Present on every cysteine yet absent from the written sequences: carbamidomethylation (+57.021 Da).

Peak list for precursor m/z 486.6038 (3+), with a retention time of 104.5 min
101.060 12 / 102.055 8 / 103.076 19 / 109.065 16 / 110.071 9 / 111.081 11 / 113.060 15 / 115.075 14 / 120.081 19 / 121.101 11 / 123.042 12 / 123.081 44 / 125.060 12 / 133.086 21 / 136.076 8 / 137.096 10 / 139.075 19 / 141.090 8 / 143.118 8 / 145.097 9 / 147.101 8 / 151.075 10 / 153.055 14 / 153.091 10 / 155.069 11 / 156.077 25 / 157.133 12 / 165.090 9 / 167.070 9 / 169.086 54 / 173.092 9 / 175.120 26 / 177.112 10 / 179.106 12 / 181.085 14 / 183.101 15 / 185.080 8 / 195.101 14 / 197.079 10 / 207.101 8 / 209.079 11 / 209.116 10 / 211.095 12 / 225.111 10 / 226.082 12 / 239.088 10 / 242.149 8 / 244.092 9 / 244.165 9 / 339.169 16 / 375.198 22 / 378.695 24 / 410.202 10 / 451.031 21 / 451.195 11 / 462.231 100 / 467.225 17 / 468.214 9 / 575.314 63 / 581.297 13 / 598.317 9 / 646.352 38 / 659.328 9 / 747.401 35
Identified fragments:
  175.120 y1
  375.198 y3
  462.231 y4
  575.314 y5
  646.352 y6
  747.401 y7
  244.092 b2
  598.317 b6
  226.082 b2-H2O
  339.169 b3-H2O
  410.202 b4-H2O
  467.225 b5-H2O
  581.297 b6-NH3
  102.055 a1
  242.149 int LAG
Possible sequences:
#1 ENLAGLLTALSAER (99%)
Modifications: none
Molecular formula: C62H108N18O22
Theoretical neutral mass: 1456.7886 Da
Precursor error: +0.7 ppm
Bond coverage: 8 of 13
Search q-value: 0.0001
Protein match: Ankyrin repeat protein 3 (GL50803_0061564, A0A644EY11)
Residues: 495-508
Measured neutral mass: 1456.790 Da
Residues whose order the peaks leave open: E1-N2, L3-L6, A12-E13

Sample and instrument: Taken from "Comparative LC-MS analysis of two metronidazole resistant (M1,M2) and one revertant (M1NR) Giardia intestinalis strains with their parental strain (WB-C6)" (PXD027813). Organism(s): Giardia lamblia ATCC 50803. Proteins were proteolysed with trypsin. Fragmentation by HCD; spectra measured on Q Exactive Plus.